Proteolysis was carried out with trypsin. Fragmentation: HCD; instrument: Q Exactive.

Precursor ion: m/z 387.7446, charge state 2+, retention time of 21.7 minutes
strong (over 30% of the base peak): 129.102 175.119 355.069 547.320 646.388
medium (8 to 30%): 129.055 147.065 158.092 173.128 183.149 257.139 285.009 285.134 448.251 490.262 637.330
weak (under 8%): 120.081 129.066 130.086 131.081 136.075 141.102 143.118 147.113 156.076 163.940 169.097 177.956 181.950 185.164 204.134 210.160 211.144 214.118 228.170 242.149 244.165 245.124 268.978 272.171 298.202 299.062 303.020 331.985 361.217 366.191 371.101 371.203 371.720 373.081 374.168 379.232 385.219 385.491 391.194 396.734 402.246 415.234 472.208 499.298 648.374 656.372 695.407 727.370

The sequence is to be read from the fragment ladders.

Precursor m/z 387.7446, charge 2+, neutral mass 773.475 Da.

Reading from the C-terminal end, the y series starts at water plus a proton (19.018):
y1 175.119: +156.101 = R
y? 361.217: +186.098 = perhaps W, or S + V (order unknown)
y? 448.251: +87.034 = S
y? 547.320: +99.069 = V
y? 646.388: +99.068 = V
Step from the last y ion to MH+: 128.09 = K

The steps fix KVVS<186.098>R, where a mass stands for residues that they leave open.

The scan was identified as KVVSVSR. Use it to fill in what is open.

Gap 186.098 -> VS (186.100)
Total: 773.476 Da calculated, 773.475 Da from the precursor.

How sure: very high, 99%
Labelled peaks:
175.119,y1
361.217,y3
448.251,y4
547.320,y5
646.388,y6
228.170,b2
158.092,y1-NH3
245.124,y2-NH3
210.160,b2-H2O
211.144,b2-NH3
379.232,p-NH3^2